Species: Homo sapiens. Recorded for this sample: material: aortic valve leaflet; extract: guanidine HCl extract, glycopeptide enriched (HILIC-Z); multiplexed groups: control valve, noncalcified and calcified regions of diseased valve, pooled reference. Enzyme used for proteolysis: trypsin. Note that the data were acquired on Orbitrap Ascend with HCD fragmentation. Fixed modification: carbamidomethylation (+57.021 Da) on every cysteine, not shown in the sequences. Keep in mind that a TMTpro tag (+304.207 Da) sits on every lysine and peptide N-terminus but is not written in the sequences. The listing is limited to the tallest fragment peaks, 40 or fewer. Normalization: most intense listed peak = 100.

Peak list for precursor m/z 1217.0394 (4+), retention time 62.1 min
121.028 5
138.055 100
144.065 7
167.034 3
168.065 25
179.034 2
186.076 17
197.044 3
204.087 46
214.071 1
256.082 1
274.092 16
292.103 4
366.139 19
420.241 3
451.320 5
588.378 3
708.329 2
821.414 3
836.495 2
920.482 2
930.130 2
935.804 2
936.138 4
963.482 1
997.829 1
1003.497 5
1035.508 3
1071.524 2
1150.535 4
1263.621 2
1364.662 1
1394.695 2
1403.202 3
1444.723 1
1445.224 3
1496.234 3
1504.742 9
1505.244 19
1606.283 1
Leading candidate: DQCIVDDITYNVNDTFHK carrying about 2060 Da of N-glycan of unsettled composition
Posterior probability: 90%
Other candidates: n/a
Peak identities:
* 138.055 = oxonium HexNAc fragment
* 204.087 = oxonium HexNAc
* 168.065 = oxonium HexNAc-2H2O
* 1505.244 = Y1^2+ 13C
* 366.139 = oxonium HexHexNAc
* 186.076 = oxonium HexNAc-H2O
* 274.092 = oxonium NeuAc-H2O
* 1504.742 = Y1^2+
* 144.065 = oxonium HexNAc fragment
* 1003.497 = Y1^3+
* 451.320 = y1
* 936.138 = Y0^3+ 13C
* 292.103 = oxonium NeuAc
* 1150.535 = b7
* 1403.202 = Y0^2+
* 1035.508 = b6
* 420.241 = b1
* 588.378 = y2
* 821.414 = b4
* 836.495 = y4
* 920.482 = b5
* 1263.621 = b8
* 708.329 = b3
* 935.804 = Y0^3+
* 1364.662 = b9
* 1606.283 = Y2^2+